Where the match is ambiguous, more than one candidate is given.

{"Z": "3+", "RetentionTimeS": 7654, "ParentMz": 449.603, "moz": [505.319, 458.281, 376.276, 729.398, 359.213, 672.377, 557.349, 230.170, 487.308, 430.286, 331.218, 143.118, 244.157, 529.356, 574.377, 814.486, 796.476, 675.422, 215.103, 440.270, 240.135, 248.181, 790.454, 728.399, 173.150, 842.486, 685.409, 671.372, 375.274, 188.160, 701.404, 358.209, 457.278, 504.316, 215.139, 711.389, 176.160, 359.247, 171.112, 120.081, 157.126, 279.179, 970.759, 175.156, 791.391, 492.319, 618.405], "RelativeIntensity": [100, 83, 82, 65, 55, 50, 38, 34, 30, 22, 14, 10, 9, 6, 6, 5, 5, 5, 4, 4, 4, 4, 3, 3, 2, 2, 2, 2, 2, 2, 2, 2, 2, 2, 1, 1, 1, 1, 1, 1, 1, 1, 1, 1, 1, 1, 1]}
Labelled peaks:
- internal-GL-CO, 143.12
- internal-GL, 171.11
- internal-VD, 215.10
- tag ion, 230.17
- y2-H2O^2, 244.16
- a1, 331.22
- b1, 359.21
- y1-NH3, 359.25
- y1, 376.28
- a2, 430.29
- b2-H2O, 440.27
- b2, 458.28
- y2-H2O, 487.31
- y2, 505.32
- a3, 529.36
- b3, 557.35
- y3, 618.41
- b4, 672.38
- y4, 675.42
- a5, 701.40
- b5-H2O, 711.39
- b5, 729.40
- y5, 790.45
- a6, 814.49
- b6, 842.49
Top candidate: [+229.1629]-EVVDGLEK[+229.1629]
Assignment confidence: firm
Backbone bonds with an ion: 7 of 7
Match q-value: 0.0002
Protein match: Catechol O-methyltransferase (COMT, P21964)
Position in protein: 252-259
Protein's organism: Homo sapiens
Observed mass: 1345.787 Da

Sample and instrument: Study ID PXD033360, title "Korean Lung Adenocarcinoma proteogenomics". Material from Homo sapiens was analysed. Sample details: material: lung tissue; clinical group: never-smoker lung adenocarcinoma without EGFR or ALK alteration; extract: tryptic peptides, high-pH reversed-phase fraction, global proteome; fraction: 24. Enzyme: trypsin. The instrument was Q Exactive, and the fragmentation method was HCD.